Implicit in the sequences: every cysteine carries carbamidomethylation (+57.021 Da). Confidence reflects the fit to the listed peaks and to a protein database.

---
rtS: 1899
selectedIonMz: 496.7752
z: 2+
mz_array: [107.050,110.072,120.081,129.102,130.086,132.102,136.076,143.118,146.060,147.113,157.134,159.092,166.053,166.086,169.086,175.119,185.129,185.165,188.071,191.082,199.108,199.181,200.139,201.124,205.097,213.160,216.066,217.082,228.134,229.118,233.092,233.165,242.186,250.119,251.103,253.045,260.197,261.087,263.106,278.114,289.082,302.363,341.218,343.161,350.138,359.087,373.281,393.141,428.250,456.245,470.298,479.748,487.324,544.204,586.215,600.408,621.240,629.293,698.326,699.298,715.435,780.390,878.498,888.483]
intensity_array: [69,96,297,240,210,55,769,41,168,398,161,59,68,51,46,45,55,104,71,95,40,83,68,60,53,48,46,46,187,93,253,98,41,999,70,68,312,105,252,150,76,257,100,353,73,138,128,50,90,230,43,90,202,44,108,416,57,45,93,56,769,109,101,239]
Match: NYDLNILK - near certain
PTMs: none
Calculated monoisotopic mass: 991.5338 Da
Mass error: +2.0 ppm
Cleavages seen: 7 of 7
Labelled peaks: {"a2+": 250.119, "y6+": 715.435, "immonium Y": 136.076, "y5+": 600.408, "y1+": 147.113, "DLN internal": 343.161, "y2+": 260.197, "y1-H2O+": 129.102, "DLNI internal": 456.245, "y1-NH3+": 130.086, "y4+": 487.324, "LN internal": 228.134, "b2+": 278.114, "y3+": 373.281, "b2-NH3+": 261.087, "y7+": 878.498, "LNI internal": 341.218, "DL internal": 229.118, "LN-CO internal": 200.139, "DL-CO internal": 201.124, "b3+": 393.141, "y4-NH3+": 470.298, "y2-H2O+": 242.186}

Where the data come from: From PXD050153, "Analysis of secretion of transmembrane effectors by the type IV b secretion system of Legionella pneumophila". Derived from Legionella pneumophila. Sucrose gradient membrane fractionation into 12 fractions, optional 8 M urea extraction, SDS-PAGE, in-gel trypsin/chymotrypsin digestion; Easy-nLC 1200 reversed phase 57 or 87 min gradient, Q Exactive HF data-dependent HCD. Enzyme used for proteolysis: trypsin. Frag. method: HCD.